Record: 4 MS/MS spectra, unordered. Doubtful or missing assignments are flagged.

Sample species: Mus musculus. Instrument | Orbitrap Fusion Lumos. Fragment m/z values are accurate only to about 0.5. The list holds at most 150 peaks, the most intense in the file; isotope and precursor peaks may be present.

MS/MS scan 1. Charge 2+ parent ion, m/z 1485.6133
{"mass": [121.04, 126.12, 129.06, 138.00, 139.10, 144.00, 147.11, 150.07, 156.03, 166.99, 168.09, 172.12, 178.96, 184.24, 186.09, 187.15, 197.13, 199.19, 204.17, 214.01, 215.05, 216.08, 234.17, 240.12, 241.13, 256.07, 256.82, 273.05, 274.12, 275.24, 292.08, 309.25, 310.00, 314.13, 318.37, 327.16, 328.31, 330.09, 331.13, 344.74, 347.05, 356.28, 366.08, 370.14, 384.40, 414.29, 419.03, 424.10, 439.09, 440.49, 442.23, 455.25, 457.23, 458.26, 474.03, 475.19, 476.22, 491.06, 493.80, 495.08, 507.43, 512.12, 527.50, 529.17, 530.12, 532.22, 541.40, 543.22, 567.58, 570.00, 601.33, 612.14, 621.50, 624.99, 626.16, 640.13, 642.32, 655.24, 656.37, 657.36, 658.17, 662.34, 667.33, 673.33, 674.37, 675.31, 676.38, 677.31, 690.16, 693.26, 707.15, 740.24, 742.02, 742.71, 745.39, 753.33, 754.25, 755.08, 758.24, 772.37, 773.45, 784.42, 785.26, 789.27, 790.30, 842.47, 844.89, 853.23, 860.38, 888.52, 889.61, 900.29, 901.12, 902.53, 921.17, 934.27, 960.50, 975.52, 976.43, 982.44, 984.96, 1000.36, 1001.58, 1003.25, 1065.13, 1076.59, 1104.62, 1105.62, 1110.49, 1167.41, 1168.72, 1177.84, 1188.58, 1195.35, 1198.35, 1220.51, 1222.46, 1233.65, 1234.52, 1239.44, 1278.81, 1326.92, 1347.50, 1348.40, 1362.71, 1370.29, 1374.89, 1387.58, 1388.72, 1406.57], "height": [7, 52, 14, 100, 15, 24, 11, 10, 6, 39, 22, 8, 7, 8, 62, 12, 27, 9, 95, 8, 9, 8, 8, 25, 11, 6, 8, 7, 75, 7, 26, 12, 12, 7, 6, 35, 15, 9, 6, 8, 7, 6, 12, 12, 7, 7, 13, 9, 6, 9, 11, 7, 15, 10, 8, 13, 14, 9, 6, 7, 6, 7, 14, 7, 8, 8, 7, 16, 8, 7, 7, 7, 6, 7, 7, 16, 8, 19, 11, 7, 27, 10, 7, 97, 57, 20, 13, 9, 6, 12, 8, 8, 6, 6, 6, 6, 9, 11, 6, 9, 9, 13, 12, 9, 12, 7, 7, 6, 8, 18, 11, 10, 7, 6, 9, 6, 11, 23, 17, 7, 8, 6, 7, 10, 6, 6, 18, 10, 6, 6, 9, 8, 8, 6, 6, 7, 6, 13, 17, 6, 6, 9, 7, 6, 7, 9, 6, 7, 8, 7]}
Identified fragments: -
Rank 1: unknown
Neutral mass: 2969.212 Da

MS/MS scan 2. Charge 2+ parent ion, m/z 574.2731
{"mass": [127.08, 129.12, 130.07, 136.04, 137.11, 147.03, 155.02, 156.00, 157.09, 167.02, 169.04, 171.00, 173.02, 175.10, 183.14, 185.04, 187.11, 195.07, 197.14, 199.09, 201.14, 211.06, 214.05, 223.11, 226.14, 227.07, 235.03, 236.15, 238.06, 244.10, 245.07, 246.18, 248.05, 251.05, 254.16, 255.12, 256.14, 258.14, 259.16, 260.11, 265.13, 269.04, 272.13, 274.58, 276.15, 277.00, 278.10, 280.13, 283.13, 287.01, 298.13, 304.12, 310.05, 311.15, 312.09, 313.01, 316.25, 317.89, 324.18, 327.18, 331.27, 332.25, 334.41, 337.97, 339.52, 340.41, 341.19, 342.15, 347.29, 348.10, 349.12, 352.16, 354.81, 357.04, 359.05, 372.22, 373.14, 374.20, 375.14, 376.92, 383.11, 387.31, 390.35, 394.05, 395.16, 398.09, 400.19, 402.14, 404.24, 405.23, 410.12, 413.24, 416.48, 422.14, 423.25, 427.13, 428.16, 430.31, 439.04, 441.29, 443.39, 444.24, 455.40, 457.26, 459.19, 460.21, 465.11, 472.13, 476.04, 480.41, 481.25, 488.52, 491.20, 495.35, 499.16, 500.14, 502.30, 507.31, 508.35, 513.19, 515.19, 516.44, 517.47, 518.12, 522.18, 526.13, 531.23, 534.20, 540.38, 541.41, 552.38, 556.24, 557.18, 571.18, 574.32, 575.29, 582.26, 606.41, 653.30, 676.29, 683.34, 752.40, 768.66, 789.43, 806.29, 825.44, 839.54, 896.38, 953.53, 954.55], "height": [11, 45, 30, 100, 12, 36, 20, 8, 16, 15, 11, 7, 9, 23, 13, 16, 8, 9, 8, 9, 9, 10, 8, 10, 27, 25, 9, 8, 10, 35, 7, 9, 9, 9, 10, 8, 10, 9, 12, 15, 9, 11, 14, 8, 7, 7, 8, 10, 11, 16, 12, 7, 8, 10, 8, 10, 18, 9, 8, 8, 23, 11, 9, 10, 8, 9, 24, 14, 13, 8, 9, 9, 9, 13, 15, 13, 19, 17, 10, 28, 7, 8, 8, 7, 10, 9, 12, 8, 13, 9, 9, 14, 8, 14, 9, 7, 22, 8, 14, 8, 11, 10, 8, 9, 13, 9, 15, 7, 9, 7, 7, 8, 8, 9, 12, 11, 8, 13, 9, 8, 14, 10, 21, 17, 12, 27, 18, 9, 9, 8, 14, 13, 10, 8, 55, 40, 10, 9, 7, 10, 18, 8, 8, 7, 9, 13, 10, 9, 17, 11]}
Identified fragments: 147.03: y1 | 244.10: y2 | 428.16: y4 | 515.19: y5 | 683.34: y7 | 211.06: b2 | 298.13: b3 | 465.11: b4 | 129.12: y1-18 | 226.14: y2-18 | 752.40: y8-98 | 280.13: b3-18 | 183.14: a2
Rank 1: LPSS[+79.9663]PASPSPK, probability 90% or LPS[+79.9663]SPASPSPK, probability 10%
Too few site-determining ions to place the modification firmly.
PTMs: phosphorylation on S4; Formula: C47H79N12O19P; Mass error: -0.5 ppm; Share of listed intensity explained: 14%; Protein: Band 4.1-like protein 1 (Epb41l1, Q9Z2H5); Position in protein: 538-548; Species: Mus musculus; Neutral mass: 1146.532 Da

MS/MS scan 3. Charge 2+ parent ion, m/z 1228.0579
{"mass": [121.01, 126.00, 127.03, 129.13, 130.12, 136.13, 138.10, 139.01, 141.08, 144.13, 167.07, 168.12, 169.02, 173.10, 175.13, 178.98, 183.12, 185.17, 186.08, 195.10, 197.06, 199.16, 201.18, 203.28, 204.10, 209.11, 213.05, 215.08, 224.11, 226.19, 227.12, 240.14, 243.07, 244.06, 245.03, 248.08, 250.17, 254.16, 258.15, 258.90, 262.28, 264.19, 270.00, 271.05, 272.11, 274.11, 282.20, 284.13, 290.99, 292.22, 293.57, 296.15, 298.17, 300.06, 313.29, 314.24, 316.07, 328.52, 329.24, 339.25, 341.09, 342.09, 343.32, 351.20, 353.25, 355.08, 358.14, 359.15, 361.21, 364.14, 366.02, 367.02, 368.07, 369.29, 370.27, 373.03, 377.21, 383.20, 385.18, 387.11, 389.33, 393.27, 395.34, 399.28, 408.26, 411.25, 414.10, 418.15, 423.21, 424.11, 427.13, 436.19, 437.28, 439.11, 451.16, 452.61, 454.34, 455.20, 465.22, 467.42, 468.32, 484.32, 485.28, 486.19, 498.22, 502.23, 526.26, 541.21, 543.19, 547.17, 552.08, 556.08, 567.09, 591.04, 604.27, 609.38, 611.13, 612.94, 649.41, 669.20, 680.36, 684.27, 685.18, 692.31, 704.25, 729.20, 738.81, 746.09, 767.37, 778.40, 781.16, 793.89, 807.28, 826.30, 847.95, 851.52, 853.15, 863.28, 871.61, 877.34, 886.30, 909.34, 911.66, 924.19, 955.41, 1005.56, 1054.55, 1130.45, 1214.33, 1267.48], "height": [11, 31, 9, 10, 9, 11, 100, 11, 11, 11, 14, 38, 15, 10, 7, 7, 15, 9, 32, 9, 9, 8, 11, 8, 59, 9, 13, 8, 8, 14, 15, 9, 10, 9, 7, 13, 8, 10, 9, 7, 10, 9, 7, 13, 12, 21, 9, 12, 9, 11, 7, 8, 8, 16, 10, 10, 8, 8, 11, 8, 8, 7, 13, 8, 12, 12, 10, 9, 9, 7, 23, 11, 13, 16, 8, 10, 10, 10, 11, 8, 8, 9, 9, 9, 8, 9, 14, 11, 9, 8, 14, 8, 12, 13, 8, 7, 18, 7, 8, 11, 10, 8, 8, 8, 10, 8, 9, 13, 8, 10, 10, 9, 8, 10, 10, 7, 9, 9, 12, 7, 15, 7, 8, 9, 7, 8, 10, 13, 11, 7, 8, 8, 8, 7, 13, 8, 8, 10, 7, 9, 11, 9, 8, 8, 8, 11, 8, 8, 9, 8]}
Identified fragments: -
Rank 1: no reliable match
Neutral mass: 2454.101 Da

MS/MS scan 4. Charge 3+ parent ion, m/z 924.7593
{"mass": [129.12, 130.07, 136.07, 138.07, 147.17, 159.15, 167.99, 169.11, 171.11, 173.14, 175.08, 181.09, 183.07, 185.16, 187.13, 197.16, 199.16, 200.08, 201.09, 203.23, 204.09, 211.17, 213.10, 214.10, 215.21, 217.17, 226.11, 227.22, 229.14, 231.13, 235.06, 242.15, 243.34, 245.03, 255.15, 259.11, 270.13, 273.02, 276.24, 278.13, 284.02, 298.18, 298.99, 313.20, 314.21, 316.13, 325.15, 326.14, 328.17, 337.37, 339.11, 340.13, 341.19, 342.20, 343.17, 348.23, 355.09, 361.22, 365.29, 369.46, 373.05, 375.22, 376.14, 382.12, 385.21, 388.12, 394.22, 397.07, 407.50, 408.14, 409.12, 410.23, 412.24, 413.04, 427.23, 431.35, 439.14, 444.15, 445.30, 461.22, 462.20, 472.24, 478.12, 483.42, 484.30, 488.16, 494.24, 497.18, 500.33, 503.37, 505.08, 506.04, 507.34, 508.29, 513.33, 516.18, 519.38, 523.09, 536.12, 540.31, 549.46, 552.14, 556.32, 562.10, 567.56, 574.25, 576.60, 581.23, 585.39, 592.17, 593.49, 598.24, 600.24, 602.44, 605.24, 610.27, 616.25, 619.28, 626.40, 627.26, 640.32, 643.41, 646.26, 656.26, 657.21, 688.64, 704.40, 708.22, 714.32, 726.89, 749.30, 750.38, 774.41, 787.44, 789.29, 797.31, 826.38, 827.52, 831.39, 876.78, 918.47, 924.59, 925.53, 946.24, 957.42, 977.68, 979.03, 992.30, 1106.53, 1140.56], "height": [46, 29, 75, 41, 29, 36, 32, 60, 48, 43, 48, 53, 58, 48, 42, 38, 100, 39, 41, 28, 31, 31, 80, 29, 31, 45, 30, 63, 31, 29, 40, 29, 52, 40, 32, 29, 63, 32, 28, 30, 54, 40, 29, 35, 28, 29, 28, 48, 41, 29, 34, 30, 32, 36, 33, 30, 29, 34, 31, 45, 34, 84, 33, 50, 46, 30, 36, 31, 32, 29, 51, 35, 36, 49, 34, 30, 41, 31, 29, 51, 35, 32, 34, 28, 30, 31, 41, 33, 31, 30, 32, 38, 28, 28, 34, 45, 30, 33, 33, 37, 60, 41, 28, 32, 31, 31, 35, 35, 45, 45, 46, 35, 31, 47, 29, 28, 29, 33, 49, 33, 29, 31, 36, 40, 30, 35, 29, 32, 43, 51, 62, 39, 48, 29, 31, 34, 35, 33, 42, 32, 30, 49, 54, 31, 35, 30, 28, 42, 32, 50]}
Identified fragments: -
Rank 1: none found
Neutral mass: 2771.256 Da